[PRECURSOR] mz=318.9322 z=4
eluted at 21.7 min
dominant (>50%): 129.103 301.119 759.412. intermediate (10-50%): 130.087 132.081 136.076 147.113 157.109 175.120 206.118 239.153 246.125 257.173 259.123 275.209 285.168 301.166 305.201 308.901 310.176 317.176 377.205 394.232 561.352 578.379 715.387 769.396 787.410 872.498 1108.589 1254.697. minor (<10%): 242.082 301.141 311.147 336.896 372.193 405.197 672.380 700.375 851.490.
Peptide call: RQHSWFRKK, probability 99%
Monoisotopic mass: 1271.7000 Da; Intensity explained: 35%; Cleavages seen: 5 of 8; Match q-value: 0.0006; Taxon: Homo sapiens; Observed mass: 1271.700 Da
Fragment assignments:
129.10: y1-H2O
394.23: a3
285.17: b2
130.09: y1-NH3
578.38: y4
147.11: y1
246.13: b4-H2O++
275.21: y2
1108.59: b8-H2O
561.35: y4-NH3
257.17: a2
851.49: y6
405.20: b3-NH3

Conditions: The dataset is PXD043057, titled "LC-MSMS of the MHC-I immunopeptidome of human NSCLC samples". The biological material was derived from Homo sapiens. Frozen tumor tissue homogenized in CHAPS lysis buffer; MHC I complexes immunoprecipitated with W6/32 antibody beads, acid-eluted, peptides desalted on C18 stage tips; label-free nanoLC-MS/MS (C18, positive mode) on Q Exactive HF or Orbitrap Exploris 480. Recorded for this sample: material: lung tumor tissue; clinical group: non-small cell lung carcinoma; extract: MHC class I immunoprecipitation (W6/32), eluted peptides. No enzymatic digestion preceded the measurement of these peptides.